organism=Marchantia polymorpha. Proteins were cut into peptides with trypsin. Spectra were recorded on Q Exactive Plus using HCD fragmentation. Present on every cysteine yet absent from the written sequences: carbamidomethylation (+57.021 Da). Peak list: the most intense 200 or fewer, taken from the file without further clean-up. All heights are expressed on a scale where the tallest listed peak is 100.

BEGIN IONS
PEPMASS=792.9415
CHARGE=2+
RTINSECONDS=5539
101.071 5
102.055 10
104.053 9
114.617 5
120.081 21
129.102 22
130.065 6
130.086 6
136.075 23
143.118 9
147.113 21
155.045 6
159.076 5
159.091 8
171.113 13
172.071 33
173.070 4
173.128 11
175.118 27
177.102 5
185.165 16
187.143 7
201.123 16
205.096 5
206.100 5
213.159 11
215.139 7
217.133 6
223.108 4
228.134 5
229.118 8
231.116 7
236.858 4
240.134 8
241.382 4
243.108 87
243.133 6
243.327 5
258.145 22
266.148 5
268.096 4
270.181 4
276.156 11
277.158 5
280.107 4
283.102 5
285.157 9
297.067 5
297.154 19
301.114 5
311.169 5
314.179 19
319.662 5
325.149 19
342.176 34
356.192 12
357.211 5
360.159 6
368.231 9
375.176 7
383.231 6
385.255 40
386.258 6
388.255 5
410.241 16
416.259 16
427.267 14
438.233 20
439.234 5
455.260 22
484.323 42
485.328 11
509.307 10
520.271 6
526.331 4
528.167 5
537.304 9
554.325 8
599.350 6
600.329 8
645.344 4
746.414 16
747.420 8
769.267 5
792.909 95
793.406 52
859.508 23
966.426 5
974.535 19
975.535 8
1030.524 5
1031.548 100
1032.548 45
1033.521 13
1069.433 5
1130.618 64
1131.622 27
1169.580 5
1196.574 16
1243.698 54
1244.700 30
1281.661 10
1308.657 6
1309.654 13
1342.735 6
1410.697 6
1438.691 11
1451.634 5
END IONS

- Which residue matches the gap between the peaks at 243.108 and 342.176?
  Here the gap is 99.068, a match for valine (V) with its residue mass of 99.068.

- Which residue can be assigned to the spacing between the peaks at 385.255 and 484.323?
  A residue mass of 99.068, that of valine (V), matches the observed gap of 99.068.

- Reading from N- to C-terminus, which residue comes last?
  Arginine, R.

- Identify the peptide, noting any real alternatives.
  GNAVLVGDIFDVPIR - very high, 99%

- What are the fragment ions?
  immonium F (120.081); AV-CO internal (143.118); b2-NH3 (155.045); AV internal (171.113); b2 (172.071); y1 (175.118); VL-CO internal (185.165); DI-CO internal (201.123); VL internal (213.159); DI internal (229.118); b3 (243.108); LVG internal (270.181); NAV internal (285.157); a4 (314.179); b4-NH3 (325.149); b4 (342.176); y3-NH3 (368.231); y3 (385.255); y3 isotope (386.258); a5 (427.267); b5-NH3 (438.233); b5-NH3 isotope (439.234); b5 (455.260); y4 (484.323); y4 isotope (485.328); a6 (526.331); b6-NH3 (537.304); b6 (554.325); y5 (599.350); y6 (746.414); y6 isotope (747.420); y7 (859.508); y8 (974.535); y8 isotope (975.535); y9 (1031.548); y9 isotope (1032.548); y10 (1130.618); y10 isotope (1131.622); y11 (1243.698); y11 isotope (1244.700)

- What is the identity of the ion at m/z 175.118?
  The identity of the m/z 175.118 peak is y1: the last residue (R), charge 1+.

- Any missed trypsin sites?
  Zero.

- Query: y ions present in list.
  y1, y3, y4, y5, y6, y7, y8, y9, y10 and y11.

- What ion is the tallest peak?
  The annotation at m/z 1031.548 is y9, which stands for the last 9 residues (GDIFDVPIR), charge 1+.